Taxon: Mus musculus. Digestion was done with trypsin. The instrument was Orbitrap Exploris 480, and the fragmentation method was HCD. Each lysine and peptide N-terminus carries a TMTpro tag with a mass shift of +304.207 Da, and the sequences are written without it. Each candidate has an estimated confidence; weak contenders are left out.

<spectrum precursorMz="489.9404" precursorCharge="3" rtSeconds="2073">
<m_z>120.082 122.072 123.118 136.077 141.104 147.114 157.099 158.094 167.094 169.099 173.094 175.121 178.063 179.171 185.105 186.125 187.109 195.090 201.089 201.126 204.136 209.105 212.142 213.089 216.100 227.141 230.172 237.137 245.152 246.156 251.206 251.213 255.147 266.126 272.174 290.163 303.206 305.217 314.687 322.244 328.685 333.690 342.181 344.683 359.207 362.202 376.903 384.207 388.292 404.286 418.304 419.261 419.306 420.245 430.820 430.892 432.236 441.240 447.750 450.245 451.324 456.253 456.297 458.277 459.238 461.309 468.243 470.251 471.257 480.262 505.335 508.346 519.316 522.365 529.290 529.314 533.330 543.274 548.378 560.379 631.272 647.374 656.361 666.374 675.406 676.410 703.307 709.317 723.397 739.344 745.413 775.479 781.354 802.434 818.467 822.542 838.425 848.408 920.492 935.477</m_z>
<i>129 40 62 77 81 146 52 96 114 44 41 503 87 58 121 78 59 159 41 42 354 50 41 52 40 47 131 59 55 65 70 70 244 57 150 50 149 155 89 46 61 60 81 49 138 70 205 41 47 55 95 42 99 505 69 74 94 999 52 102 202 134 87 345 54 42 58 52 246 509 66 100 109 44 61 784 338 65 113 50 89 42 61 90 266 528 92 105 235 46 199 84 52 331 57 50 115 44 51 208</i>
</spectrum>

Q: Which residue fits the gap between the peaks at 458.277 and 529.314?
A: The spacing comes out at 71.037. That corresponds to alanine (A), residue mass 71.037.

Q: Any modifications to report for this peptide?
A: Modifications to report: none.

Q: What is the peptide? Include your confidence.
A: DLPDGHAVSPR, 99%

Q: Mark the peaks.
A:
m/z 175.12: y1
m/z 272.17: y2
m/z 359.21: y3
m/z 458.28: y4
m/z 529.31: y5
m/z 666.37: y6
m/z 333.69: y6++
m/z 723.40: y7
m/z 362.20: y7++
m/z 838.43: y8
m/z 935.48: y9
m/z 468.24: y9++
m/z 420.25: b1
m/z 533.33: b2
m/z 745.41: b4
m/z 802.43: b5
m/z 470.25: b6++
m/z 158.09: y1-NH3
m/z 255.15: y2-NH3
m/z 342.18: y3-NH3
m/z 459.24: y9-H2O++
m/z 505.34: a2
m/z 167.09: internal GH-CO
m/z 169.10: internal VS-H2O
m/z 187.11: internal VS
m/z 195.09: internal GH
m/z 209.11: internal HA
m/z 213.09: internal PD
m/z 266.13: internal GHA
m/z 305.22: tag ion

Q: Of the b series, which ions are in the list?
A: b1, b2, b4, b5 and b6.

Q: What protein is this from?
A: Calmodulin-regulated spectrin-associated protein 3 (Camsap3, Q80VC9), residues 326 to 336.

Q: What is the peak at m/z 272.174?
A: The annotation at m/z 272.174 is y2, which stands for the last 2 residues (PR), charge 1+.